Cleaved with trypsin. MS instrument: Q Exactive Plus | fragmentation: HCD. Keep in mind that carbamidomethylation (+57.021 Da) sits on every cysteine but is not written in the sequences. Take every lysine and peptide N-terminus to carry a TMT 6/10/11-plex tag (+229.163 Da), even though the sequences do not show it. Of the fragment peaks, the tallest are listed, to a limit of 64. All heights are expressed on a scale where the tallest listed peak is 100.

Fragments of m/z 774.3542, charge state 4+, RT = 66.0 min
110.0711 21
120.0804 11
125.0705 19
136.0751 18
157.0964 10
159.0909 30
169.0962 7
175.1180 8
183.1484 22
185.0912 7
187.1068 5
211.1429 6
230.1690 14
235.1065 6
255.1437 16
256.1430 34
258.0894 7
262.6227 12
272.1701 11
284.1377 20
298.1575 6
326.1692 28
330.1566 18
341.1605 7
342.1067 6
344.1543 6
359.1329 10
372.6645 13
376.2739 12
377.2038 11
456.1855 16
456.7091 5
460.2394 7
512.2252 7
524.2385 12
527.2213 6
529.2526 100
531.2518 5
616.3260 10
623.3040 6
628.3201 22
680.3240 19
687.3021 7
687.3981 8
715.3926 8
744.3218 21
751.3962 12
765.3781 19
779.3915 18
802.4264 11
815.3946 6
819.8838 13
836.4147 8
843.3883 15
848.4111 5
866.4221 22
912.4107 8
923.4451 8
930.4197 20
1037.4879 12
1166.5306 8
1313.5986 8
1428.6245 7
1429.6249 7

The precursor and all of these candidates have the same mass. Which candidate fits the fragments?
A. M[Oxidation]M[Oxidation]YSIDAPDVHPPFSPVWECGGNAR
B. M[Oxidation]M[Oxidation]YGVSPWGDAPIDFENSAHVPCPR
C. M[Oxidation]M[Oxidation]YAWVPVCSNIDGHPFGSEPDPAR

It is B, M[Oxidation]M[Oxidation]YGVSPWGDAPIDFENSAHVPCPR. Matched b and y ions stand at 5 for A, 18 for B and 4 for C.

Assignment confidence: secure, 99%
Annotation: 110.0711 -> immonium H, 120.0804 -> immonium F, 136.0751 -> immonium Y, 157.0964 -> internal GV, 159.0909 -> immonium W, 169.0962 -> internal AP, 175.1180 -> y1, 183.1484 -> internal PI-CO, 185.0912 -> internal SP, 187.1068 -> internal VS, 211.1429 -> internal PI, 230.1690 -> whole tag, 255.1437 -> y2-NH3, 256.1430 -> internal PW-CO, 258.0894 -> internal PC, 272.1701 -> y2, 284.1377 -> internal PW, 326.1692 -> internal PID, 341.1605 -> internal PWG, 359.1329 -> internal WGD, 377.2038 -> b1, 456.1855 -> internal PWGD, 460.2394 -> b2-CH4SO, 512.2252 -> y4-NH3, 524.2385 -> b2, 527.2213 -> internal PWGDA, 529.2526 -> y4, 623.3040 -> b3-CH4SO, 628.3201 -> y5, 680.3240 -> b4-CH4SO, 687.3021 -> b3, 744.3218 -> b4, 765.3781 -> y6, 779.3915 -> b5-CH4SO, 815.3946 -> a5, 819.8838 -> y14^2, 836.4147 -> y7, 843.3883 -> b5, 866.4221 -> b6-CH4SO, 912.4107 -> b6-H2O, 923.4451 -> y8, 930.4197 -> b6, 1037.4879 -> y9, 1166.5306 -> y10, 1313.5986 -> y11, 1428.6245 -> y12, 1429.6249 -> y12 isotope